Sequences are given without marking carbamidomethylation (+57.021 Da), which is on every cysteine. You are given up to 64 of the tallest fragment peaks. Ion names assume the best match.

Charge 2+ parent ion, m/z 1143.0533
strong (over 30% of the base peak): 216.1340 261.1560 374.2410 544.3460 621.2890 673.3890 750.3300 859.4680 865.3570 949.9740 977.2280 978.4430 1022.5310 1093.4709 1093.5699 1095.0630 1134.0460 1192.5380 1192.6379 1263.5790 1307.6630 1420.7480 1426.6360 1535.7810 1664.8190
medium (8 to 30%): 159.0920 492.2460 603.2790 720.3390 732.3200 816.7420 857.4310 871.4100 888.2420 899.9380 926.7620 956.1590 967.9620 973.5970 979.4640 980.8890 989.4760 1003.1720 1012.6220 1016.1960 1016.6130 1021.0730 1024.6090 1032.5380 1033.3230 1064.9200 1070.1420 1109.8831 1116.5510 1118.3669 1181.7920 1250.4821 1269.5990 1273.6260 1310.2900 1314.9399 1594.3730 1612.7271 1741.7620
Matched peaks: 261.1560 -> y2+, 374.2410 -> y3+, 544.3460 -> y5+, 673.3890 -> y6+, 859.4680 -> y7+, 1022.5310 -> y8+, 1093.5699 -> y9+, 1192.6379 -> y10+, 1307.6630 -> y11+, 1420.7480 -> y12+, 1535.7810 -> y13+, 1664.8190 -> y14+, 216.1340 -> b2+, 492.2460 -> b4+, 621.2890 -> b5+, 750.3300 -> b6+, 865.3570 -> b7+, 978.4430 -> b8+, 1093.4709 -> b9+, 1192.5380 -> b10+, 1263.5790 -> b11+, 1426.6360 -> b12+, 1612.7271 -> b13+, 1741.7620 -> b14+, 603.2790 -> b5-H2O+, 732.3200 -> b6-H2O+, 1134.0460 -> precursor-H2O++, 159.0920 -> immonium W
Best hit: SKFEEEDIDVAYWEGILNK
Estimated probability: 99%
Chemical formula: C104H153N23O35
Intensity explained: 64%
Bond coverage: 14 of 18
From protein: Splicing factor Cactin (TGME49_244380, S8GPP8)
Protein positions: 331-349
Measured neutral mass: 2284.092 Da
Stretches of unproven order: S1-K2, F3-E4, G15-I16, N18-K19

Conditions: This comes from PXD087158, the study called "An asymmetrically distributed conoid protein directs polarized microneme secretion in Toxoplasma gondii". Species sampled: Toxoplasma gondii ME49. Biotinylated proteins enriched on streptavidin magnetic beads, separated by SDS-PAGE, in-gel reduced, alkylated and trypsin-digested; peptides analysed by LC-MS/MS on Orbitrap Astral and Orbitrap Eclipse. Digestion of the proteins employed trypsin.